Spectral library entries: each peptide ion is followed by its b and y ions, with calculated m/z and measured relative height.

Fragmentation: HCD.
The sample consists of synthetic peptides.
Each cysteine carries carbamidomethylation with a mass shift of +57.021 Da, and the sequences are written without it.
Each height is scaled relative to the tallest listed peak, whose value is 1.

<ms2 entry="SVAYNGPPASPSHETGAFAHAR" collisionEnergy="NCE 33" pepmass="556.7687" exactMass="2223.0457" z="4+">
<mz_array>768.3711 187.1077 544.9341 640.8102 258.1448 684.3262 816.8975 845.4083 830.4268 548.7678 719.8447 729.3791 512.5832 959.4694 454.2521 601.3205 175.1190 902.4297 592.2725 592.2838 1280.6130 383.2150 246.1561 480.2322 480.2383 656.3100 563.9412 427.5425 421.2082 1183.5603 672.3576 456.5532 415.7170</mz_array>
<intensity_array>1.00 0.62 0.53 0.37 0.32 0.31 0.24 0.19 0.19 0.18 0.17 0.17 0.16 0.13 0.11 0.10 0.10 0.09 0.08 0.08 0.06 0.06 0.05 0.04 0.04 0.04 0.04 0.03 0.03 0.03 0.03 0.02 0.02</intensity_array>
<ion>"y15++" "b2" "y16+++" "y12++" "b3" "y13++" "y16++" "y17++" "y8" "y10++" "y14++" "y7" "y15+++" "y9" "y4" "y5" "y1" "y18++" "b6" "y11++" "y12" "y3" "y2" "y14+++" "y9++" "y19+++" "y17+++" "y12+++" "b4" "y11" "y6" "y13+++" "y8++"</ion>
</ms2>

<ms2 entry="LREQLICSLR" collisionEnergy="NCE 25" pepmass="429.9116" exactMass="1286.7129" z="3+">
<mz_array>535.2657 640.3777 527.2936 648.3497 375.2350 753.4617 268.1365 320.6925 264.1505 175.1190 324.6785 288.2030 270.1924 377.2345 761.4338 587.8217 399.2350 381.2206 188.1212</mz_array>
<intensity_array>1.00 0.63 0.29 0.16 0.14 0.07 0.07 0.07 0.04 0.04 0.04 0.02 0.01 0.01 0.01 0.01 0.01 0.01 0.01</intensity_array>
<ion>"y4" "b5" "b4" "y5" "y3" "b6" "y4++" "b5++" "b4++" "y1" "y5++" "y2" "b2" "b6++" "y6" "y9++" "b3" "y6++" "y3++"</ion>
</ms2>

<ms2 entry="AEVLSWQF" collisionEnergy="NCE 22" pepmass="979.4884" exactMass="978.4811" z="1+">
<mz_array>814.4094 686.3508 480.2242 500.2715 567.2562 294.1448 680.3402 300.1554 413.2395 779.4086 201.0870</mz_array>
<intensity_array>1.00 0.98 0.72 0.54 0.47 0.46 0.39 0.36 0.35 0.23 0.05</intensity_array>
<ion>"b7" "b6" "y3" "b5" "y4" "y2" "y5" "b3" "b4" "y6" "b2"</ion>
</ms2>

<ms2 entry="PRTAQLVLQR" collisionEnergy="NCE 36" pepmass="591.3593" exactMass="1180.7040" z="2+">
<mz_array>928.5574 175.1190 766.4570 667.3886 1007.5997 416.2616 254.1611 756.4727 515.3300</mz_array>
<intensity_array>1.00 0.96 0.58 0.45 0.33 0.17 0.17 0.16 0.09</intensity_array>
<ion>"y8" "y1" "b7" "b6" "b9" "y3" "b2" "y6" "y4"</ion>
</ms2>

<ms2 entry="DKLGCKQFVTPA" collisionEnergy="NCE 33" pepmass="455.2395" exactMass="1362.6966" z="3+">
<mz_array>187.1077 244.1292 357.2133 288.1554 489.2473 475.7419 574.2654 414.2347 589.3054 538.7815 415.7131 702.3604 830.4189 977.4873 950.4764 1076.5558 351.6838</mz_array>
<intensity_array>1.00 0.11 0.07 0.06 0.05 0.03 0.02 0.02 0.02 0.02 0.02 0.02 0.01 0.01 0.01 0.01 0.01</intensity_array>
<ion>"y2" "b2" "b3" "y3" "b8++" "y8++" "b5" "b4" "b10++" "b9++" "b7++" "b6" "b7" "b8" "y8" "b9" "b6++"</ion>
</ms2>